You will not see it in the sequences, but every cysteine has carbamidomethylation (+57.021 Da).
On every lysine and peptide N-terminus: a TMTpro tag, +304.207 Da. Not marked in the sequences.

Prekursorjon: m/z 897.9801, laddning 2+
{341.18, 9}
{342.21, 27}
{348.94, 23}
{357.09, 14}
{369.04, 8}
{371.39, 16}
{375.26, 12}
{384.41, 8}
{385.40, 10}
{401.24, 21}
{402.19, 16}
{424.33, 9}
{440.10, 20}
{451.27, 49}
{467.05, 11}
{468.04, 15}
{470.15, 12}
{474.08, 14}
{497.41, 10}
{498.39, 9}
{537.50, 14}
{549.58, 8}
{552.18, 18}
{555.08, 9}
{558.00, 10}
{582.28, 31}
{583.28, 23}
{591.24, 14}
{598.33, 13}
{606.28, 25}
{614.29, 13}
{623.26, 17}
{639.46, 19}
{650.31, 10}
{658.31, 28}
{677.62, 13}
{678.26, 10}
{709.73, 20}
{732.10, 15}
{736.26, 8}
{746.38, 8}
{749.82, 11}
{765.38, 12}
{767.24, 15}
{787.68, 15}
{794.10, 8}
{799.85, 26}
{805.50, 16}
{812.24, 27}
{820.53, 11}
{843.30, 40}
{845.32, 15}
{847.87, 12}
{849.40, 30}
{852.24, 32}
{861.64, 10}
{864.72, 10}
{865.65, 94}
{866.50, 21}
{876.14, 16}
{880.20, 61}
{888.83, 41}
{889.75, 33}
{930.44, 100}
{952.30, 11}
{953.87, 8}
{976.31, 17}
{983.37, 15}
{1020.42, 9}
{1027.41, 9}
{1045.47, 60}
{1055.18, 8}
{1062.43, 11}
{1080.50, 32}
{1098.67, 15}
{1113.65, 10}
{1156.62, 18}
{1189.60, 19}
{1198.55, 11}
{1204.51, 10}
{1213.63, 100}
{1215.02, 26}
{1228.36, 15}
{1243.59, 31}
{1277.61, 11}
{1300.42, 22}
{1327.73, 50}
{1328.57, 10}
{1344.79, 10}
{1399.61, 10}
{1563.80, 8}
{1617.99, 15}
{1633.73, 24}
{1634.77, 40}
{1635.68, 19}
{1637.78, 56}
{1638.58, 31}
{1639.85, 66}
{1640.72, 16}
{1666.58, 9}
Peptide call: YNGPESQYTK [99%]
Modifications: only the fixed ones
Precursor mass error: +0.6 ppm
Precursor neutral mass: 1793.946 Da
Residues the ladder does not order: none
What each peak is: y(1) = 451.27, b(2) = 582.28, b(3) = 639.46, b(4) = 736.26, y(4) = 843.30, precursor-H2O^2 = 888.83, y(5) = 930.44, b(7)-H2O = 1062.43, b(7) = 1080.50, y(7) = 1156.62, y(8) = 1213.63, b(8) = 1243.59, y(9) = 1327.73, y(9) M+1 = 1328.57

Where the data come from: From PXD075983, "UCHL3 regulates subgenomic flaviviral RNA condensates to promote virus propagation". Organism: Homo sapiens. Recorded for this sample: strain: HEK293; material: streptavidin pulldown of cell lysate; extract: biotinylated proteins (BASU proximity labelling, streptavidin enrichment); mixed conditions: ZIKV sfRNA-BoxB or control RNA motif, Zika virus or mock infection. The protease used was trypsin. Fragmentation was carried out by CID, with Q Exactive HF as the instrument. Fragment masses are of low resolution, good to about 0.5 m/z.